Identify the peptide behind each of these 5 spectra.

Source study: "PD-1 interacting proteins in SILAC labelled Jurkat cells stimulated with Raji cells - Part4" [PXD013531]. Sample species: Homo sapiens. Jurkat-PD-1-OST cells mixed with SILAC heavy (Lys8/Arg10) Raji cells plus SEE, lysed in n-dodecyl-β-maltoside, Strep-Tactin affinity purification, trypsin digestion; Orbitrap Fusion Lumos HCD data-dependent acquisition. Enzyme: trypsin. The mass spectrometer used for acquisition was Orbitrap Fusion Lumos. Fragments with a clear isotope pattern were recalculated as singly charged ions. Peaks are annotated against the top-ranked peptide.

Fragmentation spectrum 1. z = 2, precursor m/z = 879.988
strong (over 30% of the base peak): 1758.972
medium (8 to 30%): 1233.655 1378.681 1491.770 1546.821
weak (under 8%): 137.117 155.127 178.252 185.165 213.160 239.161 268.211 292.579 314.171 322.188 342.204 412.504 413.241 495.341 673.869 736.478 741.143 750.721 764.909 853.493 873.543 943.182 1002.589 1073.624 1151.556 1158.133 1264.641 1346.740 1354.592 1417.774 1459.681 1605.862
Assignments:
y1: 155.127
y2: 268.211
y4: 495.341
y6: 736.478
y7: 873.543
y8: 1002.589
y9: 1073.624
y10: 1233.655
y11: 1346.740
y11(2+): 673.869
y12: 1417.774
y13: 1546.821
b2: 213.160
b3: 342.204
b4: 413.241
b10: 1151.556
b11: 1264.641
b12: 1378.681
b13: 1491.770
y1-H2O: 137.117
y13-H2O(2+): 764.909
a2: 185.165
prec: 1758.972
internal EAL: 314.171
Rank 1: LVEALC[Carbamidomethyl]AEHQINLIK[Label:13C(6)15N(2)] - 0.99

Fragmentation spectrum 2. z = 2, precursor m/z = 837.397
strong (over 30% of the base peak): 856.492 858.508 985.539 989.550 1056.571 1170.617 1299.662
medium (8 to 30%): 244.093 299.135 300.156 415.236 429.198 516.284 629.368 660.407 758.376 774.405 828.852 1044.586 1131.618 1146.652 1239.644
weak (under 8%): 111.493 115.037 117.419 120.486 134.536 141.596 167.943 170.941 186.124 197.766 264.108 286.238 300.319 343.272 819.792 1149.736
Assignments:
y3: 415.236
y4: 516.284
y5: 629.368
y7: 856.492
y8: 985.539
y9: 1056.571
y10: 1170.617
y11: 1299.662
b3: 244.093
Rank 1: AGDMENAENILTVMR[Label:13C(6)15N(4)] - 0.99

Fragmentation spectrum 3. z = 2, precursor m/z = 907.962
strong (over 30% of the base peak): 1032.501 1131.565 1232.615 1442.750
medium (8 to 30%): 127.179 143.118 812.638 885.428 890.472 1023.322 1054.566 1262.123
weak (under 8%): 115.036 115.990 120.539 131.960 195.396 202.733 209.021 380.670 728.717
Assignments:
y8: 885.428
y9: 1032.501
y10: 1131.565
y11: 1232.615
y13: 1442.750
a2: 143.118
Rank 1: GISDPLTVFEQTEAAAR[Label:13C(6)15N(4)] - 0.90

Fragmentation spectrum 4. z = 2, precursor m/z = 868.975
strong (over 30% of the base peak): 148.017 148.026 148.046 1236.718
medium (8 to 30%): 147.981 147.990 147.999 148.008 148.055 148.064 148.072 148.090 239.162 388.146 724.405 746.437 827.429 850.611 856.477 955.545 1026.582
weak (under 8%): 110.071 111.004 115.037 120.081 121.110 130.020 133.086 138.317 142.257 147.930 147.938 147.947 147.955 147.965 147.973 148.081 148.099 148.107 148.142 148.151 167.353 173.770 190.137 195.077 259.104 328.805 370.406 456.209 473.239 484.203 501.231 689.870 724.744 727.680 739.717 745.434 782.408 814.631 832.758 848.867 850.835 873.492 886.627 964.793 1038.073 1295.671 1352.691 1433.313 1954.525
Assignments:
y8: 856.477
y9: 955.545
y10: 1026.582
y12: 1236.718
b3: 259.104
b4: 388.146
b5: 501.231
b8: 782.408
b5-NH3: 484.203
a5: 473.239
Rank 1: SGNELPLAVASTADLIR[Label:13C(6)15N(4)] - 0.85

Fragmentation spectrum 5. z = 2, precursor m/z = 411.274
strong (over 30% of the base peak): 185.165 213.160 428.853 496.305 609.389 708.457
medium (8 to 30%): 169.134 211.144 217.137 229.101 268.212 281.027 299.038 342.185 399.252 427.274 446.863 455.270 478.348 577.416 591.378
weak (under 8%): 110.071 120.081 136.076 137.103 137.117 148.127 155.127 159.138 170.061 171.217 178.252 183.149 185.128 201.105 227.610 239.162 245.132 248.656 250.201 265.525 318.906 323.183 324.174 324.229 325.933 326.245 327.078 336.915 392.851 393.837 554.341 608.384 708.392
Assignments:
y1: 155.127
y2: 268.212
y3: 399.252
y4: 496.305
y4(2+): 248.656
y5: 609.389
y6: 708.457
b2: 213.160
b3: 326.245
b5: 554.341
y1-H2O: 137.117
y2-H2O: 250.201
a2: 185.165
internal LP-CO: 183.149
internal PM-CO: 201.105
internal LP: 211.144
internal MI-CO: 217.137
internal PM: 229.101
internal MI: 245.132
internal LPM: 342.185
internal LPMI: 455.270
Rank 1: LVLPMIK[Label:13C(6)15N(2)] - 0.99